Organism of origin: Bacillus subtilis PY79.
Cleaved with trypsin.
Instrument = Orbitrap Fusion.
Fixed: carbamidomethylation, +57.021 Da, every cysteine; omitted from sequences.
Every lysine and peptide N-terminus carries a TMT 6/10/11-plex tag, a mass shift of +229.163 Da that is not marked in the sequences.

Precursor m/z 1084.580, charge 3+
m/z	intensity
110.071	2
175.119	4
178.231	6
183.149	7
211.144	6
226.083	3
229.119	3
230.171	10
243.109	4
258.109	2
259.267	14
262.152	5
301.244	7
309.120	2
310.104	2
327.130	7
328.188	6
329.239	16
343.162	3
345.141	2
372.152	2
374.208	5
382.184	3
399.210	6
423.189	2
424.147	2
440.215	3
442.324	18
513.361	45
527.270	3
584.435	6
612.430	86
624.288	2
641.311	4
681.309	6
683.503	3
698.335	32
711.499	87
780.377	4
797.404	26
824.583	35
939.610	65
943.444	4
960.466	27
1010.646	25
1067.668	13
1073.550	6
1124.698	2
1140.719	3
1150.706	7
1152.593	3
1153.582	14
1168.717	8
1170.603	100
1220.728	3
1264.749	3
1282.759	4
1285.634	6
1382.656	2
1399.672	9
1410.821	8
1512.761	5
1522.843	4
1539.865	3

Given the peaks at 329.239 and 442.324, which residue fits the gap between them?
The spacing of 113.085 matches leucine or isoleucine (L/I), whose residue mass is 113.084.

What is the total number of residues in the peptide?
28 residues in total.

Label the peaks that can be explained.
y1 = 175.119, y2 = 262.152, y3 = 399.210, y4 = 527.270, y5 = 641.311, y6 = 698.335, y7 = 797.404, y8 = 960.466, y9 = 1073.550, y10 = 1170.603, y11 = 1285.634, y12 = 1399.672, y13 = 1512.761, b1 = 329.239, b2 = 442.324, b3 = 513.361, b4 = 612.430, b5 = 711.499, b6 = 824.583, b7 = 939.610, b8 = 1010.646, b9 = 1067.668, b10 = 1168.717, b11 = 1282.759, b12 = 1410.821, b13 = 1539.865, y3-NH3 = 382.184, y5-NH3 = 624.288, y6-NH3 = 681.309, y7-NH3 = 780.377, y8-NH3 = 943.444, y10-H2O = 1152.593, y10-NH3 = 1153.582, y12-NH3 = 1382.656, b10-H2O = 1150.706, b11-H2O = 1264.749, b13-NH3 = 1522.843, a1 = 301.244, a4 = 584.435, a5 = 683.503, a10 = 1140.719, internal PL-CO = 183.149, internal PL = 211.144, internal LD = 229.119, internal NQ = 243.109, internal QE = 258.109, internal NDP = 327.130, internal VLD = 328.188, internal LND = 343.162, internal QES = 345.141, internal NQE = 372.152, internal PLY = 374.208, internal LNDP = 440.215, imm. H = 110.071, whole tag = 230.171

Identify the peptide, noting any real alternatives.
VLAVVLDAGTNQESLLNDPLYVGNQHSR
Match probability: 99%

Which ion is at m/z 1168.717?
The ion b10 gives the peak at m/z 1168.717; it corresponds to the first 10 residues (VLAVVLDAGT), charge 1+.

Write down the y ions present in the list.
y1, y2, y3, y4, y5, y6, y7, y8, y9, y10, y11, y12 and y13.

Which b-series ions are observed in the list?
b1, b2, b3, b4, b5, b6, b7, b8, b9, b10, b11, b12 and b13.